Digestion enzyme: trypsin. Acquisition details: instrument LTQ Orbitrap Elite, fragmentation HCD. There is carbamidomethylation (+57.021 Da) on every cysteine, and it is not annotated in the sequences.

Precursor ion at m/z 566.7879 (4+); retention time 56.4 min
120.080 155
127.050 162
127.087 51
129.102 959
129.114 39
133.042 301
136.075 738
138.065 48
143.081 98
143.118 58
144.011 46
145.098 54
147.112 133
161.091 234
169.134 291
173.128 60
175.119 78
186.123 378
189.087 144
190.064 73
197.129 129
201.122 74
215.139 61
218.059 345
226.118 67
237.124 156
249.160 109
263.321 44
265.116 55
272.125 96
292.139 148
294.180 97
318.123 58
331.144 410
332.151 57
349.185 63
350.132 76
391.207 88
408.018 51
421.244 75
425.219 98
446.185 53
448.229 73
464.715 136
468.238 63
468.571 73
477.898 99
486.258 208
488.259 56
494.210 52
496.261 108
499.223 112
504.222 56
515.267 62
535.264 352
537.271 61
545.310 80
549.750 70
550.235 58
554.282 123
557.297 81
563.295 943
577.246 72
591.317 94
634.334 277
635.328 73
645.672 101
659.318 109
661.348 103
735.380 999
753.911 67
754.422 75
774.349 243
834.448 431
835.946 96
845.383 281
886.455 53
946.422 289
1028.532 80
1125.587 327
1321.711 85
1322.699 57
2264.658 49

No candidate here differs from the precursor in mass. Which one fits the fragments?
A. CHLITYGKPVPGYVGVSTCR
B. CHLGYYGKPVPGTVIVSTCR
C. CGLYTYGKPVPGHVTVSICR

Answer: C, CGLYTYGKPVPGHVTVSICR.

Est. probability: 0.99
Assigned peaks:
129.114,immonium R
133.042,a1
136.075,immonium Y
169.134,PV-CO internal
173.128,VT-CO internal
175.119,y1
186.123,GK internal
190.064,a2
197.129,PV internal
201.122,VT internal
218.059,b2
237.124,YT-CO internal
265.116,YT internal
292.139,PGH internal
294.180,PVP internal
318.123,y2-NH3
331.144,b3
349.185,YGK internal
391.207,VPGH internal
448.229,y3
486.258,y8 2+
488.259,PVPGH internal
494.210,b4
535.264,y4
554.282,y10-H2O 2+
557.297,y15 3+
563.295,y10 2+
577.246,b5-H2O
634.334,y5
661.348,y12 2+
735.380,y6
753.911,y14 2+
834.448,y7
1028.532,y9
1125.587,y10
1321.711,y12